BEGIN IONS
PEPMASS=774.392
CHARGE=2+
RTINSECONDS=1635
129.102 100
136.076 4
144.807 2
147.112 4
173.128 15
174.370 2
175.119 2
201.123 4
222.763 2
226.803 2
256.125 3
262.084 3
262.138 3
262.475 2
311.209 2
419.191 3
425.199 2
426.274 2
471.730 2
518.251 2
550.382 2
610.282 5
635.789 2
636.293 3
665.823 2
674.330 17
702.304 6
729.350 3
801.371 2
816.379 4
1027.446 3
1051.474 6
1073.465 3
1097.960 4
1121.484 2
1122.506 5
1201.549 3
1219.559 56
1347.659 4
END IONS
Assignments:
y1+ +K	147.112
y2+ +D	262.138
y3+ +Y	425.199
y5+ +NY	702.304
y6+ +V	801.371
y8+ +SY	1051.474
y9+ +A	1122.506
y10+ +P	1219.559
y10++	610.282
y11+ +K	1347.659
y11++	674.330
b2+ +TV	201.123
b4+ +KP	426.274
y1-H2O+	129.102
y10-H2O+	1201.549
y11-NH3++	665.823
b3-H2O+	311.209
a2+	173.128
internal PASY	419.191
immonium Y	136.076
Hits: {"TVKPASYVNYYDK": "firm"}
Chemical formula: C72H106N16O22 | Theoretical neutral mass: 1546.7668 Da | Explained intensity: 84% | Bonds covered: 9 of 12 | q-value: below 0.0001 | From protein: Eukaryotic translation initiation factor 3 subunit A (egl-45, P34339) | Location: 275-287 | Observed mass: 1546.769 Da | Order taken from the database: T1-V2, S6-Y7, N9-Y10

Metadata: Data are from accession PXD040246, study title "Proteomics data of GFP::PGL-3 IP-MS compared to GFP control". The sample originates from Caenorhabditis elegans. The sample: material: embryos; treatment: heat stress (26 °C); extract: GFP-Trap immunoprecipitation. The digesting enzyme was trypsin. Tandem mass spectra were obtained on Orbitrap Exploris 480 by means of HCD fragmentation.